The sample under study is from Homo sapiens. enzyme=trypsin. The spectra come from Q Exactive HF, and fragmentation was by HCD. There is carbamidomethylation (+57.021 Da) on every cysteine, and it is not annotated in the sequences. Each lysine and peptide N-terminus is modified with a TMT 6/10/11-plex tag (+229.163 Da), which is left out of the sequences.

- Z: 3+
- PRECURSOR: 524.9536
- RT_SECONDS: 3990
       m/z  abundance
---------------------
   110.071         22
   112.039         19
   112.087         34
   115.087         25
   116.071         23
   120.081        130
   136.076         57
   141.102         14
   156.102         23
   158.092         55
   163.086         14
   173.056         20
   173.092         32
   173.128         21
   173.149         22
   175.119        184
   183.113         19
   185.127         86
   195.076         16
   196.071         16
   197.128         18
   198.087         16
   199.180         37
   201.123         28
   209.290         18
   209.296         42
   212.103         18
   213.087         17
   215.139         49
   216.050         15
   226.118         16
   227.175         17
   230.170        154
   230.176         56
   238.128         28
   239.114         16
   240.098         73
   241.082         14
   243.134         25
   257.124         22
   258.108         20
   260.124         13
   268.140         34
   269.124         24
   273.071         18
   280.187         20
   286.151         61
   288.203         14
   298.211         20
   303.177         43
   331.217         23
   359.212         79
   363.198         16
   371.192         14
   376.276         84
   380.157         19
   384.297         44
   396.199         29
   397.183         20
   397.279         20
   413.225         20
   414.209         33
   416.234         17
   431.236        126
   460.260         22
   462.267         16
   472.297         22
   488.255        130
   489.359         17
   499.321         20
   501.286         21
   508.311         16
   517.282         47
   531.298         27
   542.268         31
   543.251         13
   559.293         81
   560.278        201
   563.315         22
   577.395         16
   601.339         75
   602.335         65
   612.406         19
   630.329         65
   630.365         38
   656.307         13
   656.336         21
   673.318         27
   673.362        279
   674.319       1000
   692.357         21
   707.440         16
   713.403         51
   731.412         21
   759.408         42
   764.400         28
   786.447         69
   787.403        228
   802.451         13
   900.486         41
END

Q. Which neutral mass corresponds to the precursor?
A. Result 1571.839 Da; calc: (m/z − 1.00728) × 3.

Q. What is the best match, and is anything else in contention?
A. EEADLLLEQQR (prob. 99%)

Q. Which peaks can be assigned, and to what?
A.
- 175.119: y1 +R
- 303.177: y2 +Q
- 431.236: y3 +Q
- 560.278: y4 +E
- 673.362: y5 +L
- 786.447: y6 +L
- 359.212: b1 +E
- 488.255: b2 +E
- 559.293: b3 +A
- 674.319: b4 +D
- 787.403: b5 +L
- 900.486: b6 +L
- 158.092: y1-NH3
- 286.151: y2-NH3
- 413.225: y3-H2O
- 414.209: y3-NH3
- 542.268: y4-H2O
- 543.251: y4-NH3
- 656.336: y5-NH3
- 656.307: b4-H2O
- 331.217: a1
- 460.260: a2
- 531.298: a3
- 759.408: a5
- 199.180: internal LL-CO
- 215.139: internal LE-CO
- 227.175: internal LL
- 240.098: internal EQ-H2O
- 243.134: internal LE
- 257.124: internal QQ
- 258.108: internal EQ
- 371.192: internal LEQ
- 112.087: R-NH3 immonium
- 230.170: whole tag

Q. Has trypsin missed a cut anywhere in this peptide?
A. There are none.

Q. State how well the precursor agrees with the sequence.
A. Error in ppm: +2.0 (calculated m/z 524.9525).

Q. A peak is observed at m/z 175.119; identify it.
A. You are looking at y1 at m/z 175.119, which corresponds to the last residue (R), charge 1+.